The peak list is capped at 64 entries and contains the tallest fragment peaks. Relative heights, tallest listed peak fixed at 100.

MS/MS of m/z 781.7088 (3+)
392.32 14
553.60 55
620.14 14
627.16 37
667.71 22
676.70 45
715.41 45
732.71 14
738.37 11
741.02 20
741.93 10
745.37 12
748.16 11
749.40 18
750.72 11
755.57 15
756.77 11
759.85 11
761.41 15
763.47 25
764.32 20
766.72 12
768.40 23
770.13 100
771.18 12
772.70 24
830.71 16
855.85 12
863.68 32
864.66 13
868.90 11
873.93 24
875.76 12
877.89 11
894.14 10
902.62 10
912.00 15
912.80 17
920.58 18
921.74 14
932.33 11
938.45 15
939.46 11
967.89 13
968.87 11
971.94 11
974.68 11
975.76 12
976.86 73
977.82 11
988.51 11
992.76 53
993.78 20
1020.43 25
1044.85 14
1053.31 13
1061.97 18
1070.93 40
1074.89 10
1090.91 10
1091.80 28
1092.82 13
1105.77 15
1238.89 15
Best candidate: HPDAEISAVNAFVENDLESTGK, 0.99
Mods: none
Precursor error: +0.8 ppm
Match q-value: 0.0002
Neutral mass: 2342.105 Da
Residues the ladder does not order: H1-S7, A8-V9, N10-A11, L17-E18, G21-K22
Marked peaks:
392.32 14 y4+
553.60 55 b11++
620.14 14 y11++
627.16 37 b12++
667.71 22 ?
676.70 45 b13++
715.41 45 ?
732.71 14 ?
738.37 11 ?
741.02 20 b14++
741.93 10 ?
745.37 12 ?
748.16 11 ?
749.40 18 y7+
750.72 11 b7+
755.57 15 ?
756.77 11 ?
759.85 11 ?
761.41 15 ?
763.47 25 ?
764.32 20 ?
766.72 12 ?
768.40 23 ?
770.13 100 ?
771.18 12 ?
772.70 24 ?
830.71 16 ?
855.85 12 b16++
863.68 32 y8+
864.66 13 y8+ 13C
868.90 11 ?
873.93 24 ?
875.76 12 ?
877.89 11 ?
894.14 10 ?
902.62 10 b9-H2O+
912.00 15 ?
912.80 17 ?
920.58 18 b9+
921.74 14 ?
932.33 11 ?
938.45 15 ?
939.46 11 ?
967.89 13 ?
968.87 11 ?
971.94 11 ?
974.68 11 y9-H2O+
975.76 12 ?
976.86 73 b18++
977.82 11 ?
988.51 11 ?
992.76 53 y9+
993.78 20 y9+ 13C
1020.43 25 b19++
1044.85 14 ?
1053.31 13 ?
1061.97 18 ?
1070.93 40 b20++
1074.89 10 ?
1090.91 10 ?
1091.80 28 y10+
1092.82 13 y10+ 13C
1105.77 15 b11+
1238.89 15 y11+

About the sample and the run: Biological source: Selaginella moellendorffii. Conditions of this sample: run type: fraction series; material: green tissue; extract: native protein extract, size exclusion chromatography; fraction: SEC fraction 23. Enzyme used for proteolysis: trypsin. Tandem mass spectra were obtained on Orbitrap Fusion Lumos. Fragments were measured at unit resolution, so match them within 0.5 m/z.